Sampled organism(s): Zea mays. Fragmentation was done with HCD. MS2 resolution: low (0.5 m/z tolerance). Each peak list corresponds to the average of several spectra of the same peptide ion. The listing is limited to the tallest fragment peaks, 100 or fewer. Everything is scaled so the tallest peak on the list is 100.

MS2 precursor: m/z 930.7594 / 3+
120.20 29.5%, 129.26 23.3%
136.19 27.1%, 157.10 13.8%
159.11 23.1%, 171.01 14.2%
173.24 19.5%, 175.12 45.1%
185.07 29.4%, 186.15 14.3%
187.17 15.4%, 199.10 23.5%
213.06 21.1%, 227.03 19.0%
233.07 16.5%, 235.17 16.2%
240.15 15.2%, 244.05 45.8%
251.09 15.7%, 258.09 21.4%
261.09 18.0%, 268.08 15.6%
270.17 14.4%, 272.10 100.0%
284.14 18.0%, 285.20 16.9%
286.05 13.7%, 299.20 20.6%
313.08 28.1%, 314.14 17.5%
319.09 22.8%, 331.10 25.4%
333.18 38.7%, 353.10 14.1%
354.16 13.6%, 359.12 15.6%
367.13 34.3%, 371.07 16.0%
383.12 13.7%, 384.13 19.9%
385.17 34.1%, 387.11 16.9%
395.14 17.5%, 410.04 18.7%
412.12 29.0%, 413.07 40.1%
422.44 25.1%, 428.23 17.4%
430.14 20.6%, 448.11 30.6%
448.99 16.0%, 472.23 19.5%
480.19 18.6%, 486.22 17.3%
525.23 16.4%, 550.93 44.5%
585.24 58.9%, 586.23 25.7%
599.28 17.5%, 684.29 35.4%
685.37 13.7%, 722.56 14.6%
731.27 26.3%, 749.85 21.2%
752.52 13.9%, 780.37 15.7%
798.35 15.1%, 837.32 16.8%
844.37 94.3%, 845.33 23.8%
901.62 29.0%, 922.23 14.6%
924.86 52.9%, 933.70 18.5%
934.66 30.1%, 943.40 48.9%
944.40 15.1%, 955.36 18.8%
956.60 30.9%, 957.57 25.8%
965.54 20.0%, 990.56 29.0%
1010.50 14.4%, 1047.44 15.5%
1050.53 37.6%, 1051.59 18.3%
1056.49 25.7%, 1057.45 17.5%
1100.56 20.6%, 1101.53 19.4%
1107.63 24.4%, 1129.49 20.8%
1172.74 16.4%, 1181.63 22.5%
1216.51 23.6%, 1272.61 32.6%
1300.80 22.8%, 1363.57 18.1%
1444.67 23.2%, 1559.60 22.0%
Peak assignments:
175.12 y1 +R
333.18 y3 +SA
448.11 y4 +D
585.24 y5 +H
684.29 y6 +V
844.37 y7 +C[Carbamidomethyl]
943.40 y8 +V
472.23 y8(2+)
1056.49 y9 +L
1272.61 y11 +SE
1444.67 y13 +GD
1559.60 y14 +D
780.37 y14(2+)
837.32 y15(2+) +I
901.62 y16(2+) +E
965.54 y17(2+) +Q
1050.53 y19(2+) +GL
1107.63 y20(2+) +N
244.05 b2 +QD
331.10 b3 +S
430.14 b4 +V
157.10 y1-H2O
227.03 b2-NH3
313.08 b3-H2O
412.12 b4-H2O
731.27 b7-NH3
586.23 y5 13C
685.37 y6 13C
845.33 y7 13C
944.40 y8 13C
1057.45 y9 13C
Ranked matches: {"QDSVFNGLQEIDGDSELVC[Carbamidomethyl]VHDSAR": "confident"}
PTMs: carbamidomethylation on C19
Monoisotopic mass: 2789.2563 Da
Order not shown by the fragments: Q1-D2, G7-L8, G13-D14, S15-E16, S23-A24